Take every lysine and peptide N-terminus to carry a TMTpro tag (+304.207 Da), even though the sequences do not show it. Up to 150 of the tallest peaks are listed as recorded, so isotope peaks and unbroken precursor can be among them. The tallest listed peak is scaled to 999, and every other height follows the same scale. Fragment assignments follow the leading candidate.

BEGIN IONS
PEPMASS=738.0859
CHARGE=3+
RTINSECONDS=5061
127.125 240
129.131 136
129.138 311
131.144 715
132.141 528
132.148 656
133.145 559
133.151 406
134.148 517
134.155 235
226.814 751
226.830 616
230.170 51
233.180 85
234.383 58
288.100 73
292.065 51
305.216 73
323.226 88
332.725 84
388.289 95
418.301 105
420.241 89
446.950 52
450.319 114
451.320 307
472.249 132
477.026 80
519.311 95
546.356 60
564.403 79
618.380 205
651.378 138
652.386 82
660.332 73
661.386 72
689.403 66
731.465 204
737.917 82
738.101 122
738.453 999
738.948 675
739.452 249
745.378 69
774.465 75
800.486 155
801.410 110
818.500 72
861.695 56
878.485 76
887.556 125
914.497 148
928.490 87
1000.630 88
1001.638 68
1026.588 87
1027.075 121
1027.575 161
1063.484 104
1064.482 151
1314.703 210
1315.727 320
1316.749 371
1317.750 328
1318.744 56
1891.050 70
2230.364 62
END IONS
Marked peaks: 451.32 y1 | 928.49 y6 | 418.30 b1 | 546.36 b2 | 661.39 b3 | 774.47 b4 | 887.56 b5 | 1000.63 b6 | 305.22 whole tag | 127.13 reporter | 129.13 reporter | 129.14 reporter | 131.14 reporter | 132.14 reporter | 132.15 reporter | 133.15 reporter | 133.15 reporter | 134.15 reporter | 134.16 reporter | 1001.64 b6 M+1
Ranking: {"LQDLLLFHSTSSDK": 0.90}
Formula: C87[13C]14H164N20[15N]4O30 | Calculated monoisotopic mass: 2211.2396 Da | Mass error: -1.7 ppm | Intensity explained: 40% | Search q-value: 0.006 | Protein's organism: Bdellovibrio bacteriovorus | Residues the ladder does not order: F7-H8, S9-D13

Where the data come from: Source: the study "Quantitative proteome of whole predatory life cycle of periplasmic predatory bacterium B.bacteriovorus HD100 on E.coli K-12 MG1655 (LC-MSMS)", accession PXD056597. The material is from Bdellovibrio bacteriovorus HD100. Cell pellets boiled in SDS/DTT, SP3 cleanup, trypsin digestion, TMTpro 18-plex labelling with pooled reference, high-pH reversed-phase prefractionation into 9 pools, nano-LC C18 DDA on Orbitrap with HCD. The sample: strain: HD100 and K-12 MG1655; material: cell pellet; genotype: wild type; medium: Ca/HEPES buffer. Proteins were proteolysed with trypsin. Instrument of acquisition: Orbitrap Fusion Lumos.